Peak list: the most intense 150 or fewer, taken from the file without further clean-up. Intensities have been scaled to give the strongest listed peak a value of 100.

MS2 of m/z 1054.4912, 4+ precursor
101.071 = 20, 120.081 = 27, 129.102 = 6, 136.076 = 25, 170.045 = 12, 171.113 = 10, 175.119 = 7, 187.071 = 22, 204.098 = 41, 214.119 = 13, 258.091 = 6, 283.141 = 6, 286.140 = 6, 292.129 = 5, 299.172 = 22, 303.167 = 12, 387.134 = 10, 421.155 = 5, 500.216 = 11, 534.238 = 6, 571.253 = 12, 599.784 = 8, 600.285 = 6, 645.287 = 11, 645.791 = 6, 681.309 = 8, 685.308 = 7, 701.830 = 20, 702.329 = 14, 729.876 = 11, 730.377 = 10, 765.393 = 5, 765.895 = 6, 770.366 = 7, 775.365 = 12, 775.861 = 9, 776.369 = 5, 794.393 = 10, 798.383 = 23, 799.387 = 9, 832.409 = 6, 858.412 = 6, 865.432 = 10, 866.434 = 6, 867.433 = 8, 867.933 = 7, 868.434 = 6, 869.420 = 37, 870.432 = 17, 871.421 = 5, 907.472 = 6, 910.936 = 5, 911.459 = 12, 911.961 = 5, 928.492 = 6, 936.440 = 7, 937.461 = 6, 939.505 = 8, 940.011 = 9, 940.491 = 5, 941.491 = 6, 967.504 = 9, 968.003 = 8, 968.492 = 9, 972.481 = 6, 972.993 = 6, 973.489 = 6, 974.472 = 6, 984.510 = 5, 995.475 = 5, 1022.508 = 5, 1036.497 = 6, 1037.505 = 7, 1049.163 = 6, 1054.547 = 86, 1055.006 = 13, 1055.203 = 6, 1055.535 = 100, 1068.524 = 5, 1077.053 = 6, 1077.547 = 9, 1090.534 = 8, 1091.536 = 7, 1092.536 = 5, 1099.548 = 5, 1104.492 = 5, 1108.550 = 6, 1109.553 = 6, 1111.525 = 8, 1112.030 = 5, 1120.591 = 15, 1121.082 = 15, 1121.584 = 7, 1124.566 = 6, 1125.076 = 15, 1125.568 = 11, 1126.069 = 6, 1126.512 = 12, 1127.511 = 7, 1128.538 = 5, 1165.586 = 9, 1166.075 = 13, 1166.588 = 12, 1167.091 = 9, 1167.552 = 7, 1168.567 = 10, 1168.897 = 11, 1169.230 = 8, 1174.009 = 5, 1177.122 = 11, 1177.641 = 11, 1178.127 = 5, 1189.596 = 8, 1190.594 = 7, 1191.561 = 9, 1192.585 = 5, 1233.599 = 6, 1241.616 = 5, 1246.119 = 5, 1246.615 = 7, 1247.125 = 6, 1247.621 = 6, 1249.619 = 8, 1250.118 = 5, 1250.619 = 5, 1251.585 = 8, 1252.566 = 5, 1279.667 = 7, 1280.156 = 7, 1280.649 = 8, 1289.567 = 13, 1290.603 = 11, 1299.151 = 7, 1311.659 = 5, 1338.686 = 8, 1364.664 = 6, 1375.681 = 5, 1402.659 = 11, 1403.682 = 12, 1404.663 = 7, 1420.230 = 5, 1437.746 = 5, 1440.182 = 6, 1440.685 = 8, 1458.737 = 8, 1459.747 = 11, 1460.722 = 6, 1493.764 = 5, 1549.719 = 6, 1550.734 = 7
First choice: VAQPC(+57.02)EIAPC(+57.02)YLFLATC(+57.02)QDSSYFTGQVLHPNGGMVVNA
Est. probability: 0.90
Formula: C185H280N48O57S4
Theoretical neutral mass: 4213.9370 Da
Mass error: -0.3 ppm
Explained intensity: 27%
Backbone bonds with an ion: 14 of 37
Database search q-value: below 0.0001
Order not fixed by the main ion series: V1-A2, P4-I7, P9-C10, L14-F23, T24-V27, P30-V35, N37-A38
Ions assigned:
101.071  immonium Q
120.081  immonium F
136.076  immonium Y
171.113  b2
187.071  y2-NH3
204.098  y2
286.140  y3-NH3
299.172  b3
303.167  y3
387.134  internal PC(+57.02)E
421.155  internal PC(+57.02)Y
500.216  internal PC(+57.02)EI
534.238  internal PC(+57.02)YL
571.253  internal PC(+57.02)EIA
681.309  internal PC(+57.02)YLF
794.393  internal PC(+57.02)YLFL
798.383  b7
799.387  b7 M+1
858.412  y9
869.420  b8
995.475  y10
1108.550  y11
1109.553  y11 M+1
1126.512  b10
1127.511  b10 M+1
1289.567  b11
1375.681  y14-NH3
1402.659  b12
1493.764  y15
1549.719  b13
1550.734  b13 M+1

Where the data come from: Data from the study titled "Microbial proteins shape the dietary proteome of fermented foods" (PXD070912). Recorded for this sample: material: tempeh; extract: SDS lysate, S-Trap tryptic peptides. Digest: trypsin. Note that the data were acquired on Orbitrap Exploris 480 with HCD fragmentation.